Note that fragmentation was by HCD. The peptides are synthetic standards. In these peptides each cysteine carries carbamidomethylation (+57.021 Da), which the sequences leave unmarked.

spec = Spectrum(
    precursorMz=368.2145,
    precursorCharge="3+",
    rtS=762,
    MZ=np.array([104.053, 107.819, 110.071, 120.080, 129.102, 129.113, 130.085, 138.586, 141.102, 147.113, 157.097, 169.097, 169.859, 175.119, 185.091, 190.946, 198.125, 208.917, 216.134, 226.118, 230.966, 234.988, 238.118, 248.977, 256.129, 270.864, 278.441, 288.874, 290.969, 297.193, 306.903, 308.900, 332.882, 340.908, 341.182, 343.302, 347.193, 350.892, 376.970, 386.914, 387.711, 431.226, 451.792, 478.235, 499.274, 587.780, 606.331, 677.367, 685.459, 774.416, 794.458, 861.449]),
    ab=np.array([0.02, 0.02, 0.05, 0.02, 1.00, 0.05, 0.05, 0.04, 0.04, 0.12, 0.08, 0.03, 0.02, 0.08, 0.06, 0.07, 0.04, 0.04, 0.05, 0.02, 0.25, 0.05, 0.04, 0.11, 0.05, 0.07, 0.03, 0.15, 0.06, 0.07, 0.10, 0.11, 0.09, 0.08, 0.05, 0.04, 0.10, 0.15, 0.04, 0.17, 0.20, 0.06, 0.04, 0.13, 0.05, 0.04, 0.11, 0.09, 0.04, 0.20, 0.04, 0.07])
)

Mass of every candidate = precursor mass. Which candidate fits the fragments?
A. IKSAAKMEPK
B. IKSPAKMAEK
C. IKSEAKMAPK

Answer: B
The number of matched b and y ions is 5 for A, 9 for B and 5 for C.

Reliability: 99%
Labelled peaks:
104.053  Imm-M
129.102  y1-H2O
130.085  y1-NH3
147.113  y1
238.118  int SPA-H2O
256.129  int SPA
297.193  int PAK
347.193  y3
387.711  y7++
431.226  y8++
478.235  y4
606.331  y5
677.367  y6
774.416  y7
861.449  y8